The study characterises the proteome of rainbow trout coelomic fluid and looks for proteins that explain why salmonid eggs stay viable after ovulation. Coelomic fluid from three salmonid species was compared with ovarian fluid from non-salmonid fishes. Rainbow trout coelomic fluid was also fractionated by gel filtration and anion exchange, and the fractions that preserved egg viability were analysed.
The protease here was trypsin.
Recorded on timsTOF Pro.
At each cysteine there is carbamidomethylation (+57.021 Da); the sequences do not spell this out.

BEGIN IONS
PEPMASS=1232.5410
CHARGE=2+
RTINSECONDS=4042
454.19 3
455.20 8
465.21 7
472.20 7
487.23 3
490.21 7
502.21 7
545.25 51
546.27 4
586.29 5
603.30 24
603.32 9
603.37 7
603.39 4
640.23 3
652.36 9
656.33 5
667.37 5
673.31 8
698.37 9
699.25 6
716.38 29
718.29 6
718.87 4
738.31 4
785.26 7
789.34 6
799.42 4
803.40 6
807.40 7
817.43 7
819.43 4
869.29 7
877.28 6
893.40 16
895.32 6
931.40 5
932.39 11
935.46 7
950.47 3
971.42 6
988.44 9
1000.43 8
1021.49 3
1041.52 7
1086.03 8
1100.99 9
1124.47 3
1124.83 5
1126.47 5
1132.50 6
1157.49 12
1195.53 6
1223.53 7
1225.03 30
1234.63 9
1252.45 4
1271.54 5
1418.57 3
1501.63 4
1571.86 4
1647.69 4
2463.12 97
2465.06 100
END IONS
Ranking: {"DSTSVIITDNM(+15.99)FCAGYQPDDAK": 0.90}
Mods: oxidation on M11 | Chemical formula: C103H158N26O40S2 | Calculated monoisotopic mass: 2463.0570 Da | Error: +4.2 ppm | Matched intensity: 27% | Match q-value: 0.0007 | Order not fixed by the main ion series: D1-V5, D9-N10, C13-A14, G15-Y16, P18-K22
Interpreted peaks:
545.25	y5+
716.38	b7+
603.30	b6+
893.40	y8+
698.37	b7-H2O+
673.31	y6+
490.21	b5+
817.43	b8+
1223.53	precursor-H2O++
472.20	b5-H2O+
1271.54	y11+
931.40	y16++
799.42	b8-H2O+
1124.47	y10+
1418.57	y12+